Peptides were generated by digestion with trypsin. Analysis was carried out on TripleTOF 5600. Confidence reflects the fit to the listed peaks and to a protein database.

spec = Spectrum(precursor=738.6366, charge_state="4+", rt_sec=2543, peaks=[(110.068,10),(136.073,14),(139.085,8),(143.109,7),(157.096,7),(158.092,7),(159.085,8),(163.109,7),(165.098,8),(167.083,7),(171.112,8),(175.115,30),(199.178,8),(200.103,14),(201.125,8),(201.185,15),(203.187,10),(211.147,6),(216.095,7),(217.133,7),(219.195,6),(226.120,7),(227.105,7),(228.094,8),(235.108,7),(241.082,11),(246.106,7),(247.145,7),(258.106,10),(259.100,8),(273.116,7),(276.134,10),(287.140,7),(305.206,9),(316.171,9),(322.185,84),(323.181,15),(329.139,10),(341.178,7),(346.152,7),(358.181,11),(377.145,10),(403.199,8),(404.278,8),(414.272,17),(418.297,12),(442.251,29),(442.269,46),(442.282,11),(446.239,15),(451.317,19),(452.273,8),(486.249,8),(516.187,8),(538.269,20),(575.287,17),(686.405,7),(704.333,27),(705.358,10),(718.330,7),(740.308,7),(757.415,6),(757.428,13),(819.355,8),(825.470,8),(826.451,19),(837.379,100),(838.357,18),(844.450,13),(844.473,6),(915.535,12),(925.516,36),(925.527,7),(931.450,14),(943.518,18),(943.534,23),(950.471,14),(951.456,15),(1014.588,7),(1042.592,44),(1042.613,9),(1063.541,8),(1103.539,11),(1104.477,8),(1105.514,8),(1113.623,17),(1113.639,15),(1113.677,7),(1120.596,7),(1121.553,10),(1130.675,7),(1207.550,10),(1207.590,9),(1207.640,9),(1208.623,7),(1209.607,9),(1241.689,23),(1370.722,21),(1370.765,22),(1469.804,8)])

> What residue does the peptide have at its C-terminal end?
Arginine, written R.

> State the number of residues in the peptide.
Number of residues: 24.

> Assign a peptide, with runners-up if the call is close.
[iTRAQ8plex]-HPFASVVAQEVFQSGIIPSDTDFR
Confidence in the match: 0.99

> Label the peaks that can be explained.
ion	m/z
y2	322.185
y4	538.269
y6	740.308
y7	837.379
y8	950.471
y9	1063.541
y11	1207.590
b1	442.269
b3	686.405
b4	757.428
b5	844.473
b6	943.534
b7	1042.592
b8	1113.639
b9	1241.689
b10	1370.722
b11	1469.804
b20++	1207.640
y1-NH3	158.092
y7-H2O	819.355
y10-NH3	1103.539
b5-H2O	826.451
b6-H2O	925.516
a1	414.272
a6	915.535
int. VA	171.112
int. AQ	200.103
int. VF	247.145
int. FQ	276.134
int. PFAS	403.199